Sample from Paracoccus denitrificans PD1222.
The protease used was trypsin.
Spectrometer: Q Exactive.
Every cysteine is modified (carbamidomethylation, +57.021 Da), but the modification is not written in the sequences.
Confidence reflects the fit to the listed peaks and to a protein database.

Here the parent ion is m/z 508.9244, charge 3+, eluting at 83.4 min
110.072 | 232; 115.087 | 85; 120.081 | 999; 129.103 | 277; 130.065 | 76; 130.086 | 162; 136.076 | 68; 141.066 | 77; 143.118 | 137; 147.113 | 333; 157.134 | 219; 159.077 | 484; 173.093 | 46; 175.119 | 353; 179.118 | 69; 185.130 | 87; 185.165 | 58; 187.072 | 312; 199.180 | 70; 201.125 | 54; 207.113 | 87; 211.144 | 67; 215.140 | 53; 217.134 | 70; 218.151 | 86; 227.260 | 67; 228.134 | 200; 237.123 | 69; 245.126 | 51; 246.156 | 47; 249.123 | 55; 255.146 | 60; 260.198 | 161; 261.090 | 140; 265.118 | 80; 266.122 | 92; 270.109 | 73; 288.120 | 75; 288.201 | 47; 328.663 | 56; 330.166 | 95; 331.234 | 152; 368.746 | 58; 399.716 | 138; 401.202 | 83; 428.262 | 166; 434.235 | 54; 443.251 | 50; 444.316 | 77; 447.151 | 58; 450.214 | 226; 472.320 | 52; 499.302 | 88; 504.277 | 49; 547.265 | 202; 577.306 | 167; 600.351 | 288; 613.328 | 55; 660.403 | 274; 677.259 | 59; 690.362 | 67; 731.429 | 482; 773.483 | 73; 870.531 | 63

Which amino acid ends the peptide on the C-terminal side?
Residue: lysine (K).

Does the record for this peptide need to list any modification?
No, there is none to report.

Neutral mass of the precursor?
With 1.00728 as the proton mass, (m/z − 1.00728) × 3 = 1523.751 Da.

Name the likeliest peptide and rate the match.
MEGETFVASEILAK - 99%

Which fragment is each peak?
120.081  imm. F
129.103  y1-H2O
130.086  y1-NH3
147.113  y1
201.125  y2-NH3
218.151  y2
261.090  b2
270.109  GET-H2O internal
288.120  GET internal
330.166  SEI internal
331.234  y3
401.202  ASEI internal
443.251  SEIL internal
444.316  y4
447.151  b4
660.403  y6
677.259  b6-H2O
731.429  y7

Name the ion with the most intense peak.
Ion imm. F is the peak at m/z 120.081: the immonium ion of phenylalanine.

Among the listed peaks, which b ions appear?
b2 and b4.

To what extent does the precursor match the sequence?
Compared with the calculated m/z (508.9253), the error amounts to -1.8 ppm.

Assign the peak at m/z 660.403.
That peak, m/z 660.403, is y6: the last 6 residues (SEILAK), charge 1+.